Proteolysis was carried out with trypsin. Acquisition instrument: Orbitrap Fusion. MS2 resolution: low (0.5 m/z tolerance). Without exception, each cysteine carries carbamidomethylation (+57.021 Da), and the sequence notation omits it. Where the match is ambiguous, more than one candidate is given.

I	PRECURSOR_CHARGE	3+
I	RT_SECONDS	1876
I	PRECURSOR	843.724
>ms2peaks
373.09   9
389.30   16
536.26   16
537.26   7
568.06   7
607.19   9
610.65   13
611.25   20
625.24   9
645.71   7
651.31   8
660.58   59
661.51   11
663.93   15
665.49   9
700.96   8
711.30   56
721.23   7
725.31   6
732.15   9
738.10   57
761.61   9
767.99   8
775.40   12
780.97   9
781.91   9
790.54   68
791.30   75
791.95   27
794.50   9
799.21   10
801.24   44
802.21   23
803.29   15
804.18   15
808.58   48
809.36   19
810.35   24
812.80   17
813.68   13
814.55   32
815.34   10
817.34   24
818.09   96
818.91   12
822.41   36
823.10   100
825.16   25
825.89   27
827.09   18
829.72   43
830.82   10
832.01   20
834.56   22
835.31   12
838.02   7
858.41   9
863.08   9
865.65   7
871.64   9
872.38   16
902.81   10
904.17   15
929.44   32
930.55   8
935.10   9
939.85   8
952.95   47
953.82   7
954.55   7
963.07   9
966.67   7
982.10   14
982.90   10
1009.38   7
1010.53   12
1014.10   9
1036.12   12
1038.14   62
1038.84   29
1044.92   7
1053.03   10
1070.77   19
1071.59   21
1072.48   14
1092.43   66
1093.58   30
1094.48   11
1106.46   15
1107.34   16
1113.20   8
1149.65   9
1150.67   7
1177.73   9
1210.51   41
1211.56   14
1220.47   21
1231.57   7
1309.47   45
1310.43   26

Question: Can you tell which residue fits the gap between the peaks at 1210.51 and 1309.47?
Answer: Here the gap is 98.96, a match for valine (V) with its residue mass of 99.07.

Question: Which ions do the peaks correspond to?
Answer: {"y(3)": 389.30, "y(5)": 651.31, "y(6)": 814.55, "y(7)": 929.44, "y(8)": 1092.43, "y(9)": 1220.47, "y(10)^2": 660.58, "y(12)^2": 761.61, "y(14)^2": 871.64, "y(15)^2": 952.95, "y(16)^2": 1009.38, "y(17)^2": 1038.14, "y(18)^2": 1106.46, "y(18)^3": 738.10, "b(6)": 625.24, "b(11)": 1210.51, "b(12)": 1309.47, "b(14)^2": 801.24, "b(15)^2": 858.41, "b(16)^2": 939.85, "b(6)-H2O": 607.19, "precursor-H2O^3": 838.02, "y(7) iso1": 930.55, "y(8) iso1": 1093.58, "b(11) iso1": 1211.56, "b(12) iso1": 1310.43}

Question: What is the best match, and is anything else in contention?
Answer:
* TSEHGIYGYSDVKYDYFDTLR	almost certain, 99%

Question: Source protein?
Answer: cysteine-S-conjugate beta-lyase (B2M23_08260, A0AAC9W309), residues 54 to 74; the same sequence is also encoded elsewhere (other genes: 1).

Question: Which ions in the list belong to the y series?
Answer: y3, y5, y6, y7, y8, y9, y10, y12, y14, y15, y16, y17 and y18.

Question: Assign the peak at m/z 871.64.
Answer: The peak at m/z 871.64 is the ion y(14)^2, which here means the last 14 residues (GYSDVKYDYFDTLR), charge 2+.